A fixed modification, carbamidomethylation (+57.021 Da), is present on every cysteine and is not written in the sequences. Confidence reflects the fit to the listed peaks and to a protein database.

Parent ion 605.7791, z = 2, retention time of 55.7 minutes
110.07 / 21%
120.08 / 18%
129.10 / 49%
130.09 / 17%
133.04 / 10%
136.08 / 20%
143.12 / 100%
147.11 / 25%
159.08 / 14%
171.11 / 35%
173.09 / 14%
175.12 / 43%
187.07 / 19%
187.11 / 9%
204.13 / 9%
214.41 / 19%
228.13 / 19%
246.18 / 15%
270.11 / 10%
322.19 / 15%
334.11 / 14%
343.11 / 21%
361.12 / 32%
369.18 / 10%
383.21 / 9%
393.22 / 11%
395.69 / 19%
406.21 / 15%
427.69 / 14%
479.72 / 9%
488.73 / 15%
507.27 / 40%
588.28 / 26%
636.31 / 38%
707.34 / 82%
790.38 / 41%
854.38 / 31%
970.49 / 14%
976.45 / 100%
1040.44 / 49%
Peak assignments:
ion	m/z
y1	175.12
y2	322.19
y3	393.22
y4	507.27
y5	636.31
y6	707.34
y7	854.38
y7++	427.69
y9	1040.44
b2	171.11
b3	228.13
y7-CH4SO	790.38
y7-CH4SO++	395.69
y9-CH4SO	976.45
a2	143.12
internal-GE-CO	159.08
internal-GE	187.07
internal-GEM[Oxidation]	334.11
imm. F	120.08
Top hit: AVGEM[Oxidation]AENAFR, firm
Modifications: oxidation on M5
Molecular formula: C50H79N15O18S
Mass error: -1.0 ppm
Matched intensity: 66%
Bonds covered: 9 of 10
Order taken from the database: A1-V2

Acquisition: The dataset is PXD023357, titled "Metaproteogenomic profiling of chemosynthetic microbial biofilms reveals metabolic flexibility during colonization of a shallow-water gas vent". Experimental condition: organism: microbial mat metagenome (Epsilon- and Gammaproteobacteria); material: filamentous microbial biofilm; setting: shallow-water marine gas vent, about 3 m depth; extract: total protein, Laemmli buffer and urea, in-gel trypsin digest; method: label-free nanoLC-MS/MS, C18, Q Exactive HF, data-dependent acquisition. Digestion: trypsin.